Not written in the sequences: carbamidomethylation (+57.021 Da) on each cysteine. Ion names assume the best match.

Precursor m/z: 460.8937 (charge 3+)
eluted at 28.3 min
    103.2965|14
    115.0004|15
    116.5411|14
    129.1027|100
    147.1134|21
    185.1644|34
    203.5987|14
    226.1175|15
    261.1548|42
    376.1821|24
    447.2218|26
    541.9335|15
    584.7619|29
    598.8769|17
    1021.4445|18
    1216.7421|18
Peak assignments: {"147.1134": "y1 +K", "261.1548": "y2 +N", "376.1821": "y3 +D", "447.2218": "y4 +A", "584.7619": "y10 2+", "129.1027": "y1-H2O", "185.1644": "a2"}
Peptide candidates:
- VLKDETTM(ox)ADNK, highly likely
Mods: oxidation on M8; Elemental formula: C56H97N15O23S; Calculated mass: 1379.6602 Da; Precursor mass error: -0.7 ppm; Matched intensity: 66%; Bonds covered: 5 of 11; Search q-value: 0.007; Observed mass: 1379.659 Da; Order not shown by the fragments: V1-L2, K3-M8

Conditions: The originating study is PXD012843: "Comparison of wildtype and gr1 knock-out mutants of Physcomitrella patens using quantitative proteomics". Species sampled: Physcomitrium patens. Conditions of this sample: material: protonema; treatment: high light; time: 1 h; mixed genotypes: wild type background (plastid roGFP2 sensor line) and gr1 knockout. Digestion enzyme: trypsin. Instrument: Q Exactive, HCD.